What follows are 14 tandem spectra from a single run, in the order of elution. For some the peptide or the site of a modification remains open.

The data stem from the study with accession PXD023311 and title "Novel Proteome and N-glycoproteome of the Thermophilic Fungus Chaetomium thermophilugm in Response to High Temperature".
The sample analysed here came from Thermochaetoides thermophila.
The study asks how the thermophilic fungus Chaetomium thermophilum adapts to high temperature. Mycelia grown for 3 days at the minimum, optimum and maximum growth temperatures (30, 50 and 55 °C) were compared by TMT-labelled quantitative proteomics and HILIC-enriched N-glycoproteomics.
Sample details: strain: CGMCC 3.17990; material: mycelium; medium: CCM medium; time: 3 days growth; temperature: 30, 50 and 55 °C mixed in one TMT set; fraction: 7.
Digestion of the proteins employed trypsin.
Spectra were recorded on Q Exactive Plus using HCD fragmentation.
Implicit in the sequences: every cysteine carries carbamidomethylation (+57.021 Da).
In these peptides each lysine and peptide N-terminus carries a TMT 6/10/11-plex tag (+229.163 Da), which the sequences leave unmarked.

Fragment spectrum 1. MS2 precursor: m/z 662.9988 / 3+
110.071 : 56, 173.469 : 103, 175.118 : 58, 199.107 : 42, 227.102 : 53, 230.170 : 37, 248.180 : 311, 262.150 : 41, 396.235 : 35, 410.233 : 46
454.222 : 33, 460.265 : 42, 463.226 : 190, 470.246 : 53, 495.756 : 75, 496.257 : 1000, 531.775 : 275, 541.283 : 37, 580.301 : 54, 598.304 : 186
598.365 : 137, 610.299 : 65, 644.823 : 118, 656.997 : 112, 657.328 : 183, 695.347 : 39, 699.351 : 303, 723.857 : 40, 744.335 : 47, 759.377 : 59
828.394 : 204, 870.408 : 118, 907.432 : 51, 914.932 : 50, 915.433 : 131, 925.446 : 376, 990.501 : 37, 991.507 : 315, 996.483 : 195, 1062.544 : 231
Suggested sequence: not identified

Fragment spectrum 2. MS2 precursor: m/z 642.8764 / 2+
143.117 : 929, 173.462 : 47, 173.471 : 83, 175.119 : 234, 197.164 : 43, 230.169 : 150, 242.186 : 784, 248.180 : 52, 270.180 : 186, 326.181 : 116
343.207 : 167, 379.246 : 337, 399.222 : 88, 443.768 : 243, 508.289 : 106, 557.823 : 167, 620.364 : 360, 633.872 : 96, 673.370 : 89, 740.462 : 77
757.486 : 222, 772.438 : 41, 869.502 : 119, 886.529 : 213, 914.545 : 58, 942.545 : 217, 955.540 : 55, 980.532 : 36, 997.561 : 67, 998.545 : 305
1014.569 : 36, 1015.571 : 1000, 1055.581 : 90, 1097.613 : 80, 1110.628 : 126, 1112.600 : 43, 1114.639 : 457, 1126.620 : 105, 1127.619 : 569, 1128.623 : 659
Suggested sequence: unknown

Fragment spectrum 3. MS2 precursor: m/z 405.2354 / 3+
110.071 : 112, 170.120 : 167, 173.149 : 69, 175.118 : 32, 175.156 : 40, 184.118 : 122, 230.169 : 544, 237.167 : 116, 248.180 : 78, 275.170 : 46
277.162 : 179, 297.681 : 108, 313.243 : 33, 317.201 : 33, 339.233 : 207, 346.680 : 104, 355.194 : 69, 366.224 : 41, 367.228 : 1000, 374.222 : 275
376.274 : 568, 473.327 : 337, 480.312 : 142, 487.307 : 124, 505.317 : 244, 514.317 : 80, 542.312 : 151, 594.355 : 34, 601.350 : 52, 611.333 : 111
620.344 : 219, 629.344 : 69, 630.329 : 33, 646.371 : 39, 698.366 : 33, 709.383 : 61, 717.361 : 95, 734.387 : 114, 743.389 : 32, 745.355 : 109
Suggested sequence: unknown

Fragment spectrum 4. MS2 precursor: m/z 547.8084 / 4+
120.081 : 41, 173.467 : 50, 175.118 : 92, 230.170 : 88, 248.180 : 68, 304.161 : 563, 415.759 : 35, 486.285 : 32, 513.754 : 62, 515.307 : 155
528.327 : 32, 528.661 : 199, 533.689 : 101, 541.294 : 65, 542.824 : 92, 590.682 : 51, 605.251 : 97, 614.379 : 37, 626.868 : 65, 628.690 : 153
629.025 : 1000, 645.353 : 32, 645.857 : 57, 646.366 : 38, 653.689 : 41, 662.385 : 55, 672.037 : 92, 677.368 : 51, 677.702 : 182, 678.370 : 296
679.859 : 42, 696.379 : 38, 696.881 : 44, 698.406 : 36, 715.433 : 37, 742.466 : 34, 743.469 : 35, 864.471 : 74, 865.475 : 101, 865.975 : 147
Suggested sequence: ENKPAKLDGEDER [0.50]; or something unlisted [0.50]
Fragment matches: y_1+ 175.118, cleaved tag 230.170, y_2+ 304.161, b_3++ 415.759, b_8+++ 528.661, b_10+++ 590.682, y_5+ 605.251, b_11+++ 629.025, b_12+++ 672.037, y_10++ 679.859

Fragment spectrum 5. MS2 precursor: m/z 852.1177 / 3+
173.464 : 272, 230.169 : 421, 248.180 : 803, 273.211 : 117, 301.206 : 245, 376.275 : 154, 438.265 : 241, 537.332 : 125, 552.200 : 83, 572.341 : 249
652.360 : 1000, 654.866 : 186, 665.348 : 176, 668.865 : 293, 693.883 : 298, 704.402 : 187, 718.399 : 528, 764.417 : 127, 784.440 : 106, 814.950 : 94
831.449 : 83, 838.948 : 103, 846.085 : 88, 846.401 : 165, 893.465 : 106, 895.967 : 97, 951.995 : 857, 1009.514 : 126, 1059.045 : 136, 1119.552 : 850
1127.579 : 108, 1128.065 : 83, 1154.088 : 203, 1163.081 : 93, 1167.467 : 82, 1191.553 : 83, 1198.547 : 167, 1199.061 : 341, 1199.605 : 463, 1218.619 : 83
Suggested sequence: unassigned

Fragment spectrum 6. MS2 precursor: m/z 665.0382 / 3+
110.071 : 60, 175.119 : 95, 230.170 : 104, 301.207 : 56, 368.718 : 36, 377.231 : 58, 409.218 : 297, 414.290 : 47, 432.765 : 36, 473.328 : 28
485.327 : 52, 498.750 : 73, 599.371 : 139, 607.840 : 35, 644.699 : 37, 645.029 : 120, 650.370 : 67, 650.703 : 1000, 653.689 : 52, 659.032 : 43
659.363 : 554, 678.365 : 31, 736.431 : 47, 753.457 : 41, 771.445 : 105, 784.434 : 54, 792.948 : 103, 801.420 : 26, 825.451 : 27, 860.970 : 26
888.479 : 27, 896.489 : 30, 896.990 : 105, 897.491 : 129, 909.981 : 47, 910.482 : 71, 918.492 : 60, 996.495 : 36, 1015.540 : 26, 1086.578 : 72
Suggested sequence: not identified

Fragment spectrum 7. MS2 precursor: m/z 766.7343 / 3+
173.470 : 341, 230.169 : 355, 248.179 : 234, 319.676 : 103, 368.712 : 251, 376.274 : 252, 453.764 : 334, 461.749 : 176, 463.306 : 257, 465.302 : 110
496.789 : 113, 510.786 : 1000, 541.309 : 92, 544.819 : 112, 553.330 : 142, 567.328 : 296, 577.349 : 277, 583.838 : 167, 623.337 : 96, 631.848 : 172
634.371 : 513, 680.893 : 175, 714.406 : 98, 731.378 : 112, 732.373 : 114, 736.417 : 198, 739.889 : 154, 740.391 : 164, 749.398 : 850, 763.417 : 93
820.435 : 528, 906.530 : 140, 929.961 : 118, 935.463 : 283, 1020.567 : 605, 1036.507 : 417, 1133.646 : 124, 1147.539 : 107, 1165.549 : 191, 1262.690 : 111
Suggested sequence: no confident match

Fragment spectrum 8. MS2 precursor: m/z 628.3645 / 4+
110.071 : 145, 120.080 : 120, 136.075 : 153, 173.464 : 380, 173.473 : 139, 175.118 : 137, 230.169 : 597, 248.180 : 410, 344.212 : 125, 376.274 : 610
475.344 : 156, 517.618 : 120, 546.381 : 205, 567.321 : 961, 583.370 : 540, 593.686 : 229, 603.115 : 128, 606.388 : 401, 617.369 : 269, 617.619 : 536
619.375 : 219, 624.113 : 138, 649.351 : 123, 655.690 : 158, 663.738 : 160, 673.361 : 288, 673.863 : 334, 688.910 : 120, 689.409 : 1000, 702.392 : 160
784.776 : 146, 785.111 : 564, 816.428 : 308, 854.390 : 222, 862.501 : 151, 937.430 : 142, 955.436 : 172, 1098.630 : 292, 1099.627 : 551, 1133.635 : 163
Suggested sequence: KALSCDPDFKDAVK [0.85]; or something unlisted [0.15]
Error: -3.9 ppm
Backbone bonds with an ion: 5 of 13
Fragment matches: Imm-F 120.080, cleaved tag 230.169, y_1+ 376.274, y_2+ 475.344, y_3+ 546.381, b_6++ 567.321, y_6++ 583.370, prec-NH3++++ 624.113, b_11+++ 655.690, b_8++ 673.361, b_8++ isotope 673.863, y_8++ 689.409, b_6+ 1133.635

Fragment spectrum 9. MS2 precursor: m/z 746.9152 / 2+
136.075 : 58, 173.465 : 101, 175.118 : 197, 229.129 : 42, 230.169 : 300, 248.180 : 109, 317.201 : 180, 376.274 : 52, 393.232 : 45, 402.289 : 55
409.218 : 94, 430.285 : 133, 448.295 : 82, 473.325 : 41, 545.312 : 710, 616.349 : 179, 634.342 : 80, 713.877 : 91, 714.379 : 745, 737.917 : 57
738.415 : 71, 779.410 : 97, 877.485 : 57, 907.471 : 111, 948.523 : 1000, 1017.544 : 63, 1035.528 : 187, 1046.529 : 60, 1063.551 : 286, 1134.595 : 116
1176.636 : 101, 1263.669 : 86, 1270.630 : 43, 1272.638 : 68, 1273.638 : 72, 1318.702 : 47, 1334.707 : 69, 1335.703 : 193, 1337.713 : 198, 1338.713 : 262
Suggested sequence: no confident match

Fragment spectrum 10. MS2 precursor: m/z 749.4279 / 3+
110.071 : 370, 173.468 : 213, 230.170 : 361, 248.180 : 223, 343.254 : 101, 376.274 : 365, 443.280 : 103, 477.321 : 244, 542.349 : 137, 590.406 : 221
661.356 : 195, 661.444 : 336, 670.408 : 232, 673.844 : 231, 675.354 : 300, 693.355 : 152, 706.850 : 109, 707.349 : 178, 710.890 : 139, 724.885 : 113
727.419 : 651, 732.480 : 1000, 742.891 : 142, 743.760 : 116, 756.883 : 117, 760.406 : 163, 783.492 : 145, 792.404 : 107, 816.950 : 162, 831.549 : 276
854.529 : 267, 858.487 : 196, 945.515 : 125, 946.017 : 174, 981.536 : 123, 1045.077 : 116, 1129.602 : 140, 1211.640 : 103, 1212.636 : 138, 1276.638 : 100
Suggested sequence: EAEEKGEDLNIAIK [0.45]; or something unlisted [0.55]
Fragment matches: cleaved tag 230.170, y_1+ 376.274, b_8++ 673.844, prec-NH3+++ 743.760

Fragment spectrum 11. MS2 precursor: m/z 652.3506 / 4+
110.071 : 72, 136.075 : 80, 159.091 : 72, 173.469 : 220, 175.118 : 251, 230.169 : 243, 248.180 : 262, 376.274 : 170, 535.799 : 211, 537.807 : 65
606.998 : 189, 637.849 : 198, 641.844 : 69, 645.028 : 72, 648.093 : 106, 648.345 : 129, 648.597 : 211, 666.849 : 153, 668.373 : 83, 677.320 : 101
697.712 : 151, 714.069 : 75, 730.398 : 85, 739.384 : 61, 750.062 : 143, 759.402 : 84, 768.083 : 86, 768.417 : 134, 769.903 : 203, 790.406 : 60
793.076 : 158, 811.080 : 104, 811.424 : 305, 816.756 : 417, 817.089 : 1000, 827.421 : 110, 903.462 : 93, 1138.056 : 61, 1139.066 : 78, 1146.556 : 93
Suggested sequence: EAWWKDEEEKAVNER [0.50]; or something unlisted [0.50]
Fragment matches: Imm-W 159.091, y_1+ 175.118, cleaved tag 230.169, y_7++ 537.807, b_6++ 637.849, prec-NH3++++ 648.093, prec-NH3++++ isotope 648.345, prec-NH3++++ 2nd isotope 648.597, y_9++ 666.849, b_12+++ 730.398, y_14+++ 750.062, b_13+++ 768.417, b_14+++ 811.424

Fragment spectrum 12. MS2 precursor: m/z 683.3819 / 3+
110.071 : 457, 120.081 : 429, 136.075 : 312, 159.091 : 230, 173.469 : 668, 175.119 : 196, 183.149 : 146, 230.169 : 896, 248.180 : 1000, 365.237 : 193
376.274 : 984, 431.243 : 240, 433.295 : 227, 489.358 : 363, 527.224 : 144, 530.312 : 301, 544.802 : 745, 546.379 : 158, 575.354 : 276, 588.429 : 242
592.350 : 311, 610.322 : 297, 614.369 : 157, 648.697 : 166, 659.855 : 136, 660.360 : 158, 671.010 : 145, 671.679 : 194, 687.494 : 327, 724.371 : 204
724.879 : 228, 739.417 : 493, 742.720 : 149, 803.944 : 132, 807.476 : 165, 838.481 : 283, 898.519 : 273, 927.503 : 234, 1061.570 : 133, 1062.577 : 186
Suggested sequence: no peptide assigned

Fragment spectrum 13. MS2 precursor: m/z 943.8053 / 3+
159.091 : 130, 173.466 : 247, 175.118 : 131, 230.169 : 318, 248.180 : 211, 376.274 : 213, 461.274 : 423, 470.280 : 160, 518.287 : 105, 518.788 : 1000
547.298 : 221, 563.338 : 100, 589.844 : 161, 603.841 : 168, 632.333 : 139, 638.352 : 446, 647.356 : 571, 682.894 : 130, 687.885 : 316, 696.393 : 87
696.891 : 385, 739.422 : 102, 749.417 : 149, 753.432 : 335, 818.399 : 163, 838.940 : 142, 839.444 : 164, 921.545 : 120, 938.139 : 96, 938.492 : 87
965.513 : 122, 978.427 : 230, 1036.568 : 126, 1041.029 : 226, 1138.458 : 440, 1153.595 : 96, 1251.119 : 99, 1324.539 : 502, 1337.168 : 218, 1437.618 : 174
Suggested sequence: no peptide assigned

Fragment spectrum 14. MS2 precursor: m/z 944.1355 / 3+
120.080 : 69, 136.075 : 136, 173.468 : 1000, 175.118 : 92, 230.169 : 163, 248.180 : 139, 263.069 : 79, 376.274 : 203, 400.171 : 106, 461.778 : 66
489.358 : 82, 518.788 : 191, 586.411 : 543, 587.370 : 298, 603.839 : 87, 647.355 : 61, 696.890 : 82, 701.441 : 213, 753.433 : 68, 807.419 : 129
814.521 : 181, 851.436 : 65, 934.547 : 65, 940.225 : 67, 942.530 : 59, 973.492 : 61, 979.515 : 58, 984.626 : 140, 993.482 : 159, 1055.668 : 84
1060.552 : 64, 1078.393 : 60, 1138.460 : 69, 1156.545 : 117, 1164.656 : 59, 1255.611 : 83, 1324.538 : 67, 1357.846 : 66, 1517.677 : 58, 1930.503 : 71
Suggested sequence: no reliable match